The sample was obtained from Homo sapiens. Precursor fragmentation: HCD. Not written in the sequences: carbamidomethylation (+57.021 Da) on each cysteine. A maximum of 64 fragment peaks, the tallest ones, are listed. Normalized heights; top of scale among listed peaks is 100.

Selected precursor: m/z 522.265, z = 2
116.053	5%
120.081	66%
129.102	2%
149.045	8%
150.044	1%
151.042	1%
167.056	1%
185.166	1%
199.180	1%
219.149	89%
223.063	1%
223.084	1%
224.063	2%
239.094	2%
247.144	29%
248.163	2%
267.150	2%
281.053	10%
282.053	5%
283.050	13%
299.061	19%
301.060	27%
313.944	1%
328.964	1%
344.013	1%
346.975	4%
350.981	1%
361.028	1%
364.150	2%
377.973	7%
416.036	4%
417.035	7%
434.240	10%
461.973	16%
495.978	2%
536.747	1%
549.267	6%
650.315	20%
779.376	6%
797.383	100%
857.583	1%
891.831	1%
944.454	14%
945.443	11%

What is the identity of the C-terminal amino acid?
K (lysine).

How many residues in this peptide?
It has 8 residues.

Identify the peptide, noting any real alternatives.
VFFTDWTK [0.99]

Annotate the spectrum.
immonium F (120.081), y1-H2O (129.102), a2 (219.149), b2 (247.144), y2 (248.163), internal FTD (364.150), y3 (434.240), y4 (549.267), y5 (650.315), y6-H2O (779.376), y6 (797.383), y7 (944.454)

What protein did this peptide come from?
Low-density lipoprotein receptor-related protein 2 (LRP2, P98164), residues 614 to 621.

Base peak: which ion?
The ion observed at m/z 797.383 is y6. It represents the last 6 residues (FTDWTK), charge 1+.